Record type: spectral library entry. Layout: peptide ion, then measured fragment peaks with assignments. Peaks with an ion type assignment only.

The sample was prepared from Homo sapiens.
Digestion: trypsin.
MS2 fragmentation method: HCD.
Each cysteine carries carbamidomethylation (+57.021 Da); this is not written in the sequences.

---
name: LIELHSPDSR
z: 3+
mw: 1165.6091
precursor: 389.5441
peaks:
- {mz: 158.093, intensity: 9.3, annotation: "y1-NH3+"}
- {mz: 175.119, intensity: 45.8, annotation: "y1+"}
- {mz: 199.180, intensity: 100.0, annotation: "a2+"}
- {mz: 227.175, intensity: 17.7, annotation: "b2+"}
- {mz: 245.126, intensity: 9.0, annotation: "y2-NH3+"}
- {mz: 262.151, intensity: 76.1, annotation: "y2+"}
- {mz: 340.657, intensity: 12.4, annotation: "y6-H2O++"}
- {mz: 349.664, intensity: 24.0, annotation: "y6++"}
- {mz: 380.191, intensity: 10.9, annotation: "internal ELH"}
- {mz: 461.723, intensity: 14.4, annotation: "y8-H2O++"}
- {mz: 474.228, intensity: 20.3, annotation: "y4+"}
- {mz: 561.263, intensity: 30.2, annotation: "y5+"}
- {mz: 698.315, intensity: 13.2, annotation: "y6+"}
Match probability: 99%

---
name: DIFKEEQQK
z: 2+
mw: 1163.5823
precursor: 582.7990
peaks:
- {mz: 120.081, intensity: 39.6, annotation: "Imm-F"}
- {mz: 129.102, intensity: 80.5, annotation: "y1-H2O+"}
- {mz: 130.086, intensity: 22.3, annotation: "y1-NH3+"}
- {mz: 147.113, intensity: 41.1, annotation: "y1+"}
- {mz: 201.123, intensity: 100.0, annotation: "a2+"}
- {mz: 211.107, intensity: 17.0, annotation: "b2-H2O+"}
- {mz: 229.118, intensity: 29.6, annotation: "b2+"}
- {mz: 257.160, intensity: 7.4, annotation: "y2-H2O+"}
- {mz: 258.144, intensity: 14.1, annotation: "y2-NH3+"}
- {mz: 275.171, intensity: 8.1, annotation: "y2+"}
- {mz: 395.208, intensity: 9.2, annotation: "y6++"}
- {mz: 468.741, intensity: 40.3, annotation: "y7++"}
- {mz: 532.271, intensity: 8.7, annotation: "y4+"}
- {mz: 574.288, intensity: 9.6, annotation: "precursor-NH3++"}
- {mz: 661.315, intensity: 28.5, annotation: "y5+"}
- {mz: 789.411, intensity: 19.6, annotation: "y6+"}
- {mz: 936.473, intensity: 30.1, annotation: "y7+"}
Match probability: 99%

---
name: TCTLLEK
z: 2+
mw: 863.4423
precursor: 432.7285
peaks:
- {mz: 129.102, intensity: 100.0, annotation: "y1-H2O+"}
- {mz: 130.086, intensity: 41.9, annotation: "y1-NH3+"}
- {mz: 147.113, intensity: 69.5, annotation: "y1+"}
- {mz: 234.091, intensity: 9.4, annotation: "a2+"}
- {mz: 258.144, intensity: 21.4, annotation: "y2-H2O+"}
- {mz: 262.085, intensity: 15.6, annotation: "b2+"}
- {mz: 276.156, intensity: 19.0, annotation: "y2+"}
- {mz: 389.237, intensity: 21.3, annotation: "y3+"}
- {mz: 502.324, intensity: 12.2, annotation: "y4+"}
- {mz: 603.371, intensity: 45.7, annotation: "y5+"}
- {mz: 763.402, intensity: 18.8, annotation: "y6+"}
Match probability: 99%

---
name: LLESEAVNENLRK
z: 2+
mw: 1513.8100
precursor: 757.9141
peaks:
- {mz: 129.102, intensity: 55.1, annotation: "y1-H2O+"}
- {mz: 130.086, intensity: 21.1, annotation: "y1-NH3+"}
- {mz: 147.113, intensity: 44.9, annotation: "y1+"}
- {mz: 199.180, intensity: 100.0, annotation: "a2+"}
- {mz: 227.175, intensity: 73.7, annotation: "b2+"}
- {mz: 644.827, intensity: 42.6, annotation: "y11++"}
- {mz: 773.425, intensity: 48.1, annotation: "y6+"}
- {mz: 872.497, intensity: 33.3, annotation: "y7+"}
- {mz: 943.529, intensity: 43.6, annotation: "y8+"}
- {mz: 1072.569, intensity: 19.9, annotation: "y9+"}
- {mz: 1159.603, intensity: 41.8, annotation: "y10+"}
- {mz: 1288.647, intensity: 41.9, annotation: "y11+"}
Match probability: 99%

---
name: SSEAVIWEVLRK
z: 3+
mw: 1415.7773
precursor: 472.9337
peaks:
- {mz: 129.102, intensity: 28.9, annotation: "y1-H2O+"}
- {mz: 130.086, intensity: 18.6, annotation: "y1-NH3+"}
- {mz: 147.076, intensity: 62.2, annotation: "a2+"}
- {mz: 147.113, intensity: 38.2, annotation: "y1+"}
- {mz: 157.061, intensity: 18.7, annotation: "b2-H2O+"}
- {mz: 159.091, intensity: 45.2, annotation: "Imm-W"}
- {mz: 175.071, intensity: 37.1, annotation: "b2+"}
- {mz: 284.196, intensity: 13.1, annotation: "internal AVI"}
- {mz: 286.103, intensity: 18.6, annotation: "b3-H2O+"}
- {mz: 288.118, intensity: 21.8, annotation: "internal SEA"}
- {mz: 300.152, intensity: 27.5, annotation: "internal EAV"}
- {mz: 415.747, intensity: 25.0, annotation: "y6++"}
- {mz: 416.298, intensity: 17.8, annotation: "y3+"}
- {mz: 515.367, intensity: 36.2, annotation: "y4+"}
- {mz: 521.823, intensity: 16.4, annotation: "y8++"}
- {mz: 557.343, intensity: 25.7, annotation: "y9++"}
- {mz: 621.863, intensity: 14.8, annotation: "y10++"}
- {mz: 644.408, intensity: 62.3, annotation: "y5+"}
- {mz: 830.487, intensity: 100.0, annotation: "y6+"}
- {mz: 943.571, intensity: 44.5, annotation: "y7+"}
Match probability: 99%